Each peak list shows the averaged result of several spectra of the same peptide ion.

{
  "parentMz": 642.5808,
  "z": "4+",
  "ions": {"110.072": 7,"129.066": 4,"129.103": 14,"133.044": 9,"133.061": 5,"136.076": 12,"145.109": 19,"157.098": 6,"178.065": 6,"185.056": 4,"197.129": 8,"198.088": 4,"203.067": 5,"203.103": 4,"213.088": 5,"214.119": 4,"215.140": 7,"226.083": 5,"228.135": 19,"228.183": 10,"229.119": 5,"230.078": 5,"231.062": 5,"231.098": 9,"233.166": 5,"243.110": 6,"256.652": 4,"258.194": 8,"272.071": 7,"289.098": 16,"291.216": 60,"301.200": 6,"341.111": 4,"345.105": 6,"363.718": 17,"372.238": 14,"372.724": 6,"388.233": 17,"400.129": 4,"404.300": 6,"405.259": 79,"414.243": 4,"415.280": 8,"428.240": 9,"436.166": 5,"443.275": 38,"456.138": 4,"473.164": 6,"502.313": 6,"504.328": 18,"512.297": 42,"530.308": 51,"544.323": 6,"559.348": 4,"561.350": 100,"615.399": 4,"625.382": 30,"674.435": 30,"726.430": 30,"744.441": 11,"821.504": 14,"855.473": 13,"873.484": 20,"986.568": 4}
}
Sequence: (+144.10)-LNASLTELDDNQC(+57.02)QFLGVNK(+144.10)
Confidence: confident, 99%
Other candidates: none in contention
Mods: an iTRAQ 4-plex tag on the N-terminus, carbamidomethylation on C13 and an iTRAQ 4-plex tag on K20
Molecular formula: C104[13C]6H179N29[15N]2O37S
Matched intensity: 82%
Source protein: Adenosylhomocysteinase (PFE1050w, P50250)
Position in protein: 449-468
Taxon: Plasmodium falciparum
Assignments: 129.103 int(GV-CO) | 133.044 immonium C(cam) | 145.109 whole tag | 157.098 int(GV) | 197.129 int(LT-H2O) | 203.067 int(DD-CO) | 203.103 int(TE-CO) | 213.088 int(TE-H2O) | 214.119 int(VN) | 215.140 int(LT) | 229.119 int(LD) | 230.078 int(DN) | 231.062 int(DD) | 231.098 int(TE) | 243.110 int(NQ) | 258.194 b1 | 289.098 int(QC(+57.02)) | 291.216 y1 | 345.105 int(DDN) | 372.238 b2 | 388.233 y2-NH3 | 405.259 y2 | 415.280 a3 | 436.166 int(C(+57.02)QF) | 443.275 b3 | 473.164 int(DDNQ) | 502.313 a4 | 504.328 y3 | 512.297 b4-H2O | 530.308 b4 | 544.323 y4-NH3 | 561.350 y4 | 625.382 b5-H2O | 674.435 y5 | 726.430 b6-H2O | 744.441 b6 | 821.504 y6 | 855.473 b7-H2O | 873.484 b7 | 986.568 b8

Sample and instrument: Biological source: Plasmodium falciparum. The method of fragmentation was HCD.